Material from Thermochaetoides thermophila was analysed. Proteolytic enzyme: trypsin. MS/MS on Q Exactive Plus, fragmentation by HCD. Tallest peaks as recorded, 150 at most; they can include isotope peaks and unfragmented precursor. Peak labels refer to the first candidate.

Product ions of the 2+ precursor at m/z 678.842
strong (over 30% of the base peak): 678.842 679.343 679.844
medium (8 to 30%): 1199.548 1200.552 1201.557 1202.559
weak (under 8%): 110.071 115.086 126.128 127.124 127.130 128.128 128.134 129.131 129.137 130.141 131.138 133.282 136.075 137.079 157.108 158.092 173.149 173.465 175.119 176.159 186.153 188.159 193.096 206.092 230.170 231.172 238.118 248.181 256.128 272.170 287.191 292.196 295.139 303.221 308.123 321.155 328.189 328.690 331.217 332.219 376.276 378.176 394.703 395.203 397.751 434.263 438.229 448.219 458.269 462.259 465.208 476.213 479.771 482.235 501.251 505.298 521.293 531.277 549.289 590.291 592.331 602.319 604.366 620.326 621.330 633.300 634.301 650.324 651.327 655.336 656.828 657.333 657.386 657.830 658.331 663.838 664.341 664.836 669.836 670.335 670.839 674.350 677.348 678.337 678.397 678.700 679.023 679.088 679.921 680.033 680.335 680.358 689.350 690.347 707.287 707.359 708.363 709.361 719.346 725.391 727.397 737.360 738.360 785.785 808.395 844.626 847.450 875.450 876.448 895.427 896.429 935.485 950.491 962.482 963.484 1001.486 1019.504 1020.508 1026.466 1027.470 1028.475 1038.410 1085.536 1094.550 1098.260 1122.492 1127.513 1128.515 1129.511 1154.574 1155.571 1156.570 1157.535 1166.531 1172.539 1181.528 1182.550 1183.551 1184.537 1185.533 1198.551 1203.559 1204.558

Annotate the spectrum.
175.119: y_1; 395.203: y_3; 482.235: y_4; 650.324: y_6; 737.360: y_7; 808.395: y_8; 895.427: y_9; 448.219: y_9++; 1026.466: y_10; 331.217: b_1; 462.259: b_2; 549.289: b_3; 620.326: b_4; 707.359: b_5; 875.450: b_7; 962.482: b_8; 1019.504: b_9; 157.108: y_1-H2O; 158.092: y_1-NH3; 321.155: y_2-NH3; 378.176: y_3-NH3; 465.208: y_4-NH3; 633.300: y_6-NH3; 719.346: y_7-H2O; 531.277: b_3-H2O; 602.319: b_4-H2O; 689.350: b_5-H2O; 1001.486: b_9-H2O; 303.221: a_1; 434.263: a_2; 521.293: a_3; 592.331: a_4; 847.450: a_7; 669.836: prec-H2O++; 678.842: prec++; 238.118: int(ASP-H2O); 256.128: int(ASP); 308.123: int(SGY); 476.213: int(PASGY); 136.075: Y immonium; 230.170: intact tag; 126.128: reporter ion; 127.124: reporter ion; 127.130: reporter ion; 128.128: reporter ion; 128.134: reporter ion; 129.131: reporter ion; 129.137: reporter ion; 130.141: reporter ion; 131.138: reporter ion; 137.079: Y immonium isotope; 231.172: intact tag isotope; 332.219: b_1 isotope; 621.330: b_4 isotope; 634.301: y_6-NH3 isotope; 651.327: y_6 isotope; 670.335: prec-H2O++ isotope; 670.839: prec-H2O++ 2nd isotope; 679.343: prec++ isotope; 679.844: prec++ 2nd isotope; 690.347: b_5-H2O isotope; 708.363: b_5 isotope; 709.361: b_5 2nd isotope; 738.360: y_7 isotope; 876.448: b_7 isotope; 896.429: y_9 isotope; 963.484: b_8 isotope; 1020.508: b_9 isotope; 1027.470: y_10 isotope; 1028.475: y_10 2nd isotope

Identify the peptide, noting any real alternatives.
[TMT6plex]-TMSASPASGYR
Chance of being right: 99%

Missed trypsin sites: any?
None were missed.

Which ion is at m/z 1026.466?
m/z: 1026.466 | Ion: y_10 | Description: the last 10 residues (MSASPASGYR), charge 1+

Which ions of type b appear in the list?
b1, b2, b3, b4, b5, b7, b8 and b9.